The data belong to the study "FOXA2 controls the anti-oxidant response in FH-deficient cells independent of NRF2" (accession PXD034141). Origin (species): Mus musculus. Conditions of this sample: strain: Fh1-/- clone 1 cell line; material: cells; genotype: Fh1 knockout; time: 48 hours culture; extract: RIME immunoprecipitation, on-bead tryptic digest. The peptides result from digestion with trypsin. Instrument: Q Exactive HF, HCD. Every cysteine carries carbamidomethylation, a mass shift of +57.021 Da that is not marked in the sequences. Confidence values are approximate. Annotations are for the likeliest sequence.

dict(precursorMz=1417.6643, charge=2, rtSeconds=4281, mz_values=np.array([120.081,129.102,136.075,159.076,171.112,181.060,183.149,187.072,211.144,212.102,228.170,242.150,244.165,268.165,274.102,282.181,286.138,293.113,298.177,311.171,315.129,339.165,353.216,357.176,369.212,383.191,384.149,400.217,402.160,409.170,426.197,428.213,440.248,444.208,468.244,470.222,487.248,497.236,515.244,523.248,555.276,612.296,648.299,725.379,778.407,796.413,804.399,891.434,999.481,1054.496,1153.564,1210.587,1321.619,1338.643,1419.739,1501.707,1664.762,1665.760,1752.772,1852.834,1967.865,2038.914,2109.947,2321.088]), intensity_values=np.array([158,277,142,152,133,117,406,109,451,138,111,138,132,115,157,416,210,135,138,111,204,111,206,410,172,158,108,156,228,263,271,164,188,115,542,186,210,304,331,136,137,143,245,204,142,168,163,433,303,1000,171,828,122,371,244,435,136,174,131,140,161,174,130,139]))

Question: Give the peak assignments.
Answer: 648.30 [y6]; 804.40 [y7 +R]; 891.43 [y8 +S]; 1054.50 [y9 +Y]; 1153.56 [y10 +V]; 1210.59 [y11 +G]; 1338.64 [y12 +Q]; 1501.71 [y13 +Y]; 1664.76 [y14 +Y]; 1852.83 [y16 +TS]; 1967.87 [y17 +D]; 2038.91 [y18 +A]; 2109.95 [y19 +A]; 242.15 [b3 +AGL]; 357.18 [b4 +D]; 428.21 [b5 +A]; 515.24 [b6 +S]; 612.30 [b7 +P]; 725.38 [b8 +L]; 796.41 [b9 +A]; 1321.62 [b25^2]; 339.17 [b4-H2O]; 497.24 [b6-H2O]; 778.41 [b9-H2O]; 400.22 [a5]; 487.25 [a6]; 159.08 [int. AS]; 171.11 [int. GL]; 183.15 [int. PL-CO]; 187.07 [int. DA]; 211.14 [int. PL]; 274.10 [int. DAS]; 282.18 [int. PLA]; 286.14 [int. GLD]; 298.18 [int. SPL]; 353.22 [int. PLAA]; 369.21 [int. ASPL]; 468.24 [int. PLAAD]; 136.08 [imm(Y)]; 1665.76 [y14 isotope]

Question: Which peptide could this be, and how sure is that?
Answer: AGLDASPLAADTSYYQGVYSRPIMNSS
Confidence: 99%

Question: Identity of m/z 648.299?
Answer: The ion at m/z 648.299 is y6, corresponding to the last 6 residues (PIMNSS), charge 1+.

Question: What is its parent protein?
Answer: Hepatocyte nuclear factor 3-beta (Foxa2, P35583), residues 433 to 459.